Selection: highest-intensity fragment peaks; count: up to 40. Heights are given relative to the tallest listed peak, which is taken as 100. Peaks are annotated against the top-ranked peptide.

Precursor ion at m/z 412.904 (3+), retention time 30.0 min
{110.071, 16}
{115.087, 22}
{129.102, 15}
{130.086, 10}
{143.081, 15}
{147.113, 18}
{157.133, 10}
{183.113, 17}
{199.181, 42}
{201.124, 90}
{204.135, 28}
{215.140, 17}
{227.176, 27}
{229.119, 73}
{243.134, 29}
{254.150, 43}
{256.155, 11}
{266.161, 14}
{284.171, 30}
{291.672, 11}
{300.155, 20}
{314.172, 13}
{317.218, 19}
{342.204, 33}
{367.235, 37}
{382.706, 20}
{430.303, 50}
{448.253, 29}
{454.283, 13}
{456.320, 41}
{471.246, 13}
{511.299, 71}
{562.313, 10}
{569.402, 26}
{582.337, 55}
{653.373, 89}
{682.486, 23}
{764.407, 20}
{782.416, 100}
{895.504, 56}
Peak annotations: 110.071 Imm-H | 115.087 int(AA-CO) | 129.102 y1-H2O | 130.086 y1-NH3 | 143.081 int(AA) | 147.113 y1 | 199.181 int(IL-CO) | 201.124 a2 | 215.140 int(LE-CO) | 227.176 int(IL) | 229.119 b2 | 243.134 int(LE) | 256.155 y5^2 | 266.161 y2-H2O | 284.171 y2 | 291.672 y6^2 | 314.172 int(LEA) | 342.204 b3 | 382.706 y8-H2O^2 | 448.253 y9^2 | 454.283 y4 | 471.246 int(DILE) | 511.299 y5 | 562.313 y11^2 | 582.337 y6 | 653.373 y7 | 764.407 y8-H2O | 782.416 y8 | 895.504 y9
Top candidate: LDILEAAGGLHK
Conf.: high
PTMs: none
Monoisotopic mass: 1235.6874 Da
Bond coverage: 10 of 11
From protein: Queuine tRNA-ribosyltransferase (tgt, F0RIA6)
Taxon: Cellulophaga lytica
Neutral mass: 1235.690 Da

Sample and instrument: Species listed for the study: Cellulophaga lytica and Pseudosulfitobacter pseudonitzschiae. Recorded for this sample: material: cells from agar colonies; medium: RMAR agar (1.2% agar). Protease for the digest: trypsin. MS instrument: Orbitrap Exploris 480 | fragmentation: HCD.